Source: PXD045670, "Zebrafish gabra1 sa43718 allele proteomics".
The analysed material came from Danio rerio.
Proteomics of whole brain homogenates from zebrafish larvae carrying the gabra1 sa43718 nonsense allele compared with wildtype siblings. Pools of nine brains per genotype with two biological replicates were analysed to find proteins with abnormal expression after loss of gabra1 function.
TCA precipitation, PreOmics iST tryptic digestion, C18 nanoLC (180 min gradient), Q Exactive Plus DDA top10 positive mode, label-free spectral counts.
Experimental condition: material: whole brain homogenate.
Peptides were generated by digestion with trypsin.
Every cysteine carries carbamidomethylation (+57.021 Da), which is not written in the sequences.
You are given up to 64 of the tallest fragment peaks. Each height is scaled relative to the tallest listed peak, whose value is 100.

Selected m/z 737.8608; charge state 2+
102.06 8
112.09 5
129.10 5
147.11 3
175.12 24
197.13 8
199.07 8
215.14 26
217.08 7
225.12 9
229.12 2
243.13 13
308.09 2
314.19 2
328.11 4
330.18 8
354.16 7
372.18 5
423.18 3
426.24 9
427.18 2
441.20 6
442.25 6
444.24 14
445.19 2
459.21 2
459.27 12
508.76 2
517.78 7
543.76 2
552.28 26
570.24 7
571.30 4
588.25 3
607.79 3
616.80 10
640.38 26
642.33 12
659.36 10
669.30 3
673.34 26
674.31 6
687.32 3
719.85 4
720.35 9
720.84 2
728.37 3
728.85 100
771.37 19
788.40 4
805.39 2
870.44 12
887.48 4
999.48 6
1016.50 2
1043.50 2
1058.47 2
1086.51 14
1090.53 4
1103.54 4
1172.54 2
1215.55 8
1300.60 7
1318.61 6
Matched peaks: 102.06 = a1 | 112.09 = imm. R-NH3 | 175.12 = y1 | 199.07 = int ES-H2O | 215.14 = a2 | 217.08 = int ES | 225.12 = b2-H2O | 229.12 = int EV | 243.13 = b2 | 314.19 = y2-NH3 | 354.16 = b3-H2O | 372.18 = b3 | 441.20 = b4-H2O | 442.25 = y3-NH3 | 444.24 = y7²⁺ | 445.19 = int ESEV | 459.21 = b4 | 459.27 = y3 | 508.76 = y8²⁺ | 543.76 = y9-NH3²⁺ | 552.28 = y9²⁺ | 570.24 = b5-H2O | 571.30 = y4-NH3 | 588.25 = b5 | 607.79 = y10-H2O²⁺ | 616.80 = y10²⁺ | 642.33 = y5-NH3 | 659.36 = y5 | 669.30 = b6-H2O | 673.34 = y11²⁺ | 687.32 = b6 | 728.85 = precursor-H2O²⁺ | 771.37 = y6-NH3 | 788.40 = y6 | 870.44 = y7-NH3 | 887.48 = y7 | 999.48 = y8-NH3 | 1016.50 = y8 | 1086.51 = y9-NH3 | 1103.54 = y9 | 1215.55 = y10-NH3 | 1300.60 = b11
Rank 1: ELESEVEAEQRR
Assignment confidence: confident, 99%
Next best: -
Cleavages seen: 9 of 11 | Order not fixed by the main ion series: A8-E9, Q10-R11